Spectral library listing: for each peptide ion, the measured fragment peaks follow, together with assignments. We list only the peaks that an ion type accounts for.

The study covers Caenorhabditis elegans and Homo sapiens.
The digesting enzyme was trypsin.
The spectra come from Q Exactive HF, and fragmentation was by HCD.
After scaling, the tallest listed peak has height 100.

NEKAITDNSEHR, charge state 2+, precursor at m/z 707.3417
102.055:39 = imm E
110.072:23 = imm H
175.119:65 = y1
216.098:50 = a2
226.084:21 = b2-18
244.092:36 = b2
312.177:34 = y2
355.160:14 = b3-17
425.212:24 = b4-18
426.198:23 = b4-17
443.228:63 = b4
585.795:36 = y10^2+
642.296:35 = y5
698.826:16 = parent-17^2+
757.318:17 = y6
858.371:90 = y7
971.453:77 = y8
1042.500:100 = y9
1170.587:27 = y10
How sure: confident